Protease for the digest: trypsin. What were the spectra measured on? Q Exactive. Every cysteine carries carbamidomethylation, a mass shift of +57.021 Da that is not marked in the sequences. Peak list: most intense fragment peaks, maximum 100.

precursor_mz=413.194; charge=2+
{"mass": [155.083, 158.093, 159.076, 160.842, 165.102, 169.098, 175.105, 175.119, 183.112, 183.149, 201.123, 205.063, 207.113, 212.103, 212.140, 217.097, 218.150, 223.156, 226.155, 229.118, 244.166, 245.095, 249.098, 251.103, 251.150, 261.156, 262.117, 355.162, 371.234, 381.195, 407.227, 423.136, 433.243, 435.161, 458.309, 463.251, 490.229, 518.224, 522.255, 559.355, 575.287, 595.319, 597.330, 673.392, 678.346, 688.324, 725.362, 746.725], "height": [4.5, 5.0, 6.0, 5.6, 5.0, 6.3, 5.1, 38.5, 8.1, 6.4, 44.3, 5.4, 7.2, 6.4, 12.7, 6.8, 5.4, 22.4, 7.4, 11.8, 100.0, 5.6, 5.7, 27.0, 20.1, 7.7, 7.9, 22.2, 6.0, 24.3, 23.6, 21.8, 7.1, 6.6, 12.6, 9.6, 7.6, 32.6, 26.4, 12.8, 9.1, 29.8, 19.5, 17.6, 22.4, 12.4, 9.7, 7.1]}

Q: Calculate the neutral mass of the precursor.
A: By the relation M = (m/z − 1.00728) × 2, M is 824.373 Da.

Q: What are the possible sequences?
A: M(+15.99)GVDYPK
P(correct): 99%
Competing matches: none

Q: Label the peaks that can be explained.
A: b2 205.063, y2-H2O 226.155, y2 244.166, b4-CH4SO 355.162, precursor-CH4SO^2 381.195, y3 407.227, b5-CH4SO 518.224, y4 522.255, y6 678.346